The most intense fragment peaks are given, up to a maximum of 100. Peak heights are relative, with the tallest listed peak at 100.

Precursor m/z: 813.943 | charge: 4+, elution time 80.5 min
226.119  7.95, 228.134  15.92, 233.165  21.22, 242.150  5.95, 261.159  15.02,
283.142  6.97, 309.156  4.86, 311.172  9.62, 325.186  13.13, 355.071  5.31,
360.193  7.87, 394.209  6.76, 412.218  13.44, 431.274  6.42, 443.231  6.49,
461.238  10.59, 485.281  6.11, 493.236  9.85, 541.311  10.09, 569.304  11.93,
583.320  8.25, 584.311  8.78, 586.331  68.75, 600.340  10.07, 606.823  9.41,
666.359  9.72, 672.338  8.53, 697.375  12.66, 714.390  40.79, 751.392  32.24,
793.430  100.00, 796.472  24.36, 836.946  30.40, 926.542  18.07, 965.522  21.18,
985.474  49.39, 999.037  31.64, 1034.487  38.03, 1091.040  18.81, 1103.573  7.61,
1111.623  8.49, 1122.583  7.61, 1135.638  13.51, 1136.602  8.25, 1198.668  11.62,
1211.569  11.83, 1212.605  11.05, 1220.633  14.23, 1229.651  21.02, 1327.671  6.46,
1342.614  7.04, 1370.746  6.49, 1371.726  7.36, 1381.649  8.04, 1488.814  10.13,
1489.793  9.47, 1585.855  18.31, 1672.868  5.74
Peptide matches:
- VLSSVNPVPVYTPNLSPPANAGITLPMRGYK (0.90)
Mods: none | Elemental formula: C148H238N38O42S | Cleavages seen: 8 of 30 | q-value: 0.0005 | Neutral mass: 3251.743 Da | Stretches of unproven order: V1-N6, P7-T12, P13-L15, P18-A21, G22-I23, T24-L25, P26-K31
Assignments: y6 at 751.392 | y8 at 965.522 | y10 at 1135.638 | y14 at 1488.814 | y15 at 1585.855 | y15++ at 793.430 | y16 at 1672.868 | y16++ at 836.946 | y19++ at 999.037 | y19+++ at 666.359 | b6 at 600.340 | y21-NH3++ at 1122.583 | y23-NH3++ at 1220.633 | AGI internal at 242.150 | PAN internal at 283.142 | VNP internal at 311.172 | PNL internal at 325.186 | PVY internal at 360.193 | PNLS internal at 412.218 | TLPM internal at 443.231 | PVYT internal at 461.238 | PVYTPN internal at 672.338

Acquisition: The sample was sourced from Mus musculus. Recorded for this sample: material: nuclear extract; extract: GFP-trap immunoprecipitate. Protease for the digest: trypsin. Instrument used: Q Exactive HF-X. Fragmentation used: HCD.